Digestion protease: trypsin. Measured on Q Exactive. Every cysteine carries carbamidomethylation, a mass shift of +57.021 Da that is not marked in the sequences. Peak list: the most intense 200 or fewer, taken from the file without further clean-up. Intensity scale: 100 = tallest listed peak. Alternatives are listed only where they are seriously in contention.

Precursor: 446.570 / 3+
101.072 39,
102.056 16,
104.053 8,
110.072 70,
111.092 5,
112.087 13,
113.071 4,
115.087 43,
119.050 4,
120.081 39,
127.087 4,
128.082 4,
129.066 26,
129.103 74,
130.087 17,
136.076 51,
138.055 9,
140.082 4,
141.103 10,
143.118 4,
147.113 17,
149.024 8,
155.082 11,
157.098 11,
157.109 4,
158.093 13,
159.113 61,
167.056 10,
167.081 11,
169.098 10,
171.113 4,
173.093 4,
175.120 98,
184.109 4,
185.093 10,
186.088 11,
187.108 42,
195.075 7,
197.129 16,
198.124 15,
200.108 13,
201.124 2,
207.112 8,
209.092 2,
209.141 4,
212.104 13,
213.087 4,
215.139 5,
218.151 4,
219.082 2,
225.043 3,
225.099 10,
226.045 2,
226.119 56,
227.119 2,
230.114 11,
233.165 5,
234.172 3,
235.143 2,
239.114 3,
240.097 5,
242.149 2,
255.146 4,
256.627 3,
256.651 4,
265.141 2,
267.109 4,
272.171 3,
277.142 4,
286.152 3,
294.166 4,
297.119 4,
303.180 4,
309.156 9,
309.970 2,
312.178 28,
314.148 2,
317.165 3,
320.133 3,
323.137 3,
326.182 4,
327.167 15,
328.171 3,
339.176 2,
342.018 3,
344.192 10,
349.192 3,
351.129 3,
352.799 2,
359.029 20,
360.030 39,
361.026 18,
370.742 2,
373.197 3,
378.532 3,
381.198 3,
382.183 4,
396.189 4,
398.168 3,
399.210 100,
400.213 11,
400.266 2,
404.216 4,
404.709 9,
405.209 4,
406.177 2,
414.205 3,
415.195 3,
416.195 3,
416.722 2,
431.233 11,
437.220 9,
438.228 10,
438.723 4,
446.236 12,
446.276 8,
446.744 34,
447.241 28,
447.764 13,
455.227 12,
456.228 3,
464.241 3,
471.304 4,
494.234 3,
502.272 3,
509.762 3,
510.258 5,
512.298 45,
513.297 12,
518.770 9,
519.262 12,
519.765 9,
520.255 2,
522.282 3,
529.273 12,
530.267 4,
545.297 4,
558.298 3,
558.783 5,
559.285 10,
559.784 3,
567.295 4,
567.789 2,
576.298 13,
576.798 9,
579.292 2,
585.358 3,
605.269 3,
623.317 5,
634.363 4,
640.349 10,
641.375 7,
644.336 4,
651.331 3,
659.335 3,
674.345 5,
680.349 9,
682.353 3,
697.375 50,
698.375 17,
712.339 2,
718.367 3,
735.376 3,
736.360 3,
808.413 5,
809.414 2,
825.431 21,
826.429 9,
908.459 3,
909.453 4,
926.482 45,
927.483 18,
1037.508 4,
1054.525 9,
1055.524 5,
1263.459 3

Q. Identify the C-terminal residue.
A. Arginine, R.

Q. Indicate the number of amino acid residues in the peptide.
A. 12 amino acid residues.

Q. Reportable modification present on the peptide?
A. The answer is no.

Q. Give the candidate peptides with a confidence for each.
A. VSPQTQGQISHR
How sure: very high, 99%

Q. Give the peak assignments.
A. 399.210 (y(3)+), 175.120 (y(1)+), 110.072 (Imm-H), 159.113 (a(2)+), 226.119 (int(PQ)), 697.375 (y(6)+), 512.298 (y(4)+), 926.482 (y(8)+), 187.108 (b(2)+), 101.072 (Imm-Q), 312.178 (y(2)+), 825.431 (y(7)+), 927.483 (y(8)+ 13C), 698.375 (y(6)+ 13C), 198.124 (int(PQ-CO)), 327.167 (int(PQT)), 576.298 (y(10)++), 200.108 (y(3)++), 212.104 (int(QT-H2O)), 158.093 (y(1)-NH3+), 112.087 (Imm-R-NH3), 513.297 (y(4)+ 13C), 455.227 (y(8)-NH3++), 519.262 (y(9)-NH3++), 230.114 (int(QT)), 167.081 (int(SP-H2O)), 186.088 (int(QG)), 157.098 (int(SP-CO)), 400.213 (y(3)+ 13C), 640.349 (y(5)+), 169.098 (b(2)-H2O+), 225.099 (int(SH)), 185.093 (int(SP)), 519.765 (y(9)-NH3++ 13C), 826.429 (y(7)+ 13C), 1054.525 (y(9)+), 518.770 (y(9)-H2O++), 309.156 (int(PQT-H2O)), 576.798 (y(10)++ 13C), 404.709 (y(7)-NH3++), 808.413 (y(7)-NH3+), 623.317 (b(6)-H2O+), 1055.524 (y(9)+ 13C), 909.453 (y(8)-NH3+), 157.109 (y(1)-H2O+), 405.209 (y(7)-NH3++ 13C), 567.295 (y(10)-H2O++), 382.183 (y(3)-NH3+), 294.166 (y(2)-H2O+), 256.651 (y(4)++), 404.216 (y(7)-H2O++), 1037.508 (y(9)-NH3+), 328.171 (int(PQT) 13C), 349.192 (y(6)++), 415.195 (int(QTQG)), 908.459 (y(8)-H2O+), 381.198 (y(3)-H2O+), 201.124 (int(IS)), 809.414 (y(7)-NH3+ 13C), 314.148 (int(QGQ)), 567.789 (y(10)-NH3++), 242.149 (int(QI))

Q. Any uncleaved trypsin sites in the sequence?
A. No.